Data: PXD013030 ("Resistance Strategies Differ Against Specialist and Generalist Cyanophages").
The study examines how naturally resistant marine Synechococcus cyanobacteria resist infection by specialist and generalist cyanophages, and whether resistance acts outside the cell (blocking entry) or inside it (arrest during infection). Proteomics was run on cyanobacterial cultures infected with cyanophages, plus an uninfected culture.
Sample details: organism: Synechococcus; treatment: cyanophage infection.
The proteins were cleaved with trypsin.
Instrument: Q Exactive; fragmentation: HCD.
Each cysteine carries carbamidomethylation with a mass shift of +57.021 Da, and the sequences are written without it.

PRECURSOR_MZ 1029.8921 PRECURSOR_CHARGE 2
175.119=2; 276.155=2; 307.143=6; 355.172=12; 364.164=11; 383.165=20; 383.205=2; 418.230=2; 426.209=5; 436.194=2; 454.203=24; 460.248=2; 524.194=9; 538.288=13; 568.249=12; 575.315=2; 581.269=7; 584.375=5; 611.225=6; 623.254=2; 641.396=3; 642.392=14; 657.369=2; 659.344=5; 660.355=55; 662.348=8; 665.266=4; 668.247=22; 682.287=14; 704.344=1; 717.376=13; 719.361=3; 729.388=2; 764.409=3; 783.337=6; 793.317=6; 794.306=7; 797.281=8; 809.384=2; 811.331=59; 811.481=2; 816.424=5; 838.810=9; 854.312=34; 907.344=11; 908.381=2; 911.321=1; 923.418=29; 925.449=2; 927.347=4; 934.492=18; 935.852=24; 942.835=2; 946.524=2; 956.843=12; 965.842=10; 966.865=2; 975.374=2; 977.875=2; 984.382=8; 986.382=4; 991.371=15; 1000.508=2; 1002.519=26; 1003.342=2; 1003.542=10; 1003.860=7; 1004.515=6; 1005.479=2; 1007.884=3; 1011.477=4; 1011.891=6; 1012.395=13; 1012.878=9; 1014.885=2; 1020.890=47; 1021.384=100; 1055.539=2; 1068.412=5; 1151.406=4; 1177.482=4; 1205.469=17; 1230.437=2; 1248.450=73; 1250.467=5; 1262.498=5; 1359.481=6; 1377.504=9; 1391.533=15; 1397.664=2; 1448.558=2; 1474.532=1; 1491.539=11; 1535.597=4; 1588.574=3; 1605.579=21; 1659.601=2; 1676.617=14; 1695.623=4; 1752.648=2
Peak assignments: [(307.143, "y2"), (355.172, "a4"), (364.164, "y3"), (383.165, "b4"), (426.209, "a5"), (436.194, "b5-H2O"), (454.203, "b5"), (524.194, "y4"), (568.249, "b6"), (611.225, "y5"), (665.266, "b7-NH3"), (668.247, "y6"), (682.287, "b7"), (783.337, "a8"), (793.317, "b8-H2O"), (794.306, "b8-NH3"), (797.281, "y7"), (811.331, "b8"), (838.810, "y15++"), (854.312, "y8"), (907.344, "y16++"), (908.381, "b9"), (927.347, "y17-NH3++"), (935.852, "y17++"), (956.843, "b18++"), (977.875, "y18-NH3++"), (986.382, "y18++"), (991.371, "y9"), (1020.890, "prec-H2O++"), (1021.384, "prec-NH3++"), (1068.412, "b10"), (1151.406, "y10"), (1177.482, "a11"), (1205.469, "b11"), (1230.437, "y11-H2O"), (1248.450, "y11"), (1262.498, "b12"), (1359.481, "y12-H2O"), (1377.504, "y12"), (1391.533, "b13"), (1448.558, "b14"), (1491.539, "y13"), (1535.597, "b15"), (1605.579, "y14"), (1659.601, "y15-NH3"), (1676.617, "y15"), (1695.623, "b16"), (1752.648, "b17")]
Top hit: STGHANNEPCHGEGSCGCK 99%
PTMs: only the fixed ones
Elemental formula: C77H119N29O32S3
Precursor mass error: -2.0 ppm
Neutral mass: 2057.770 Da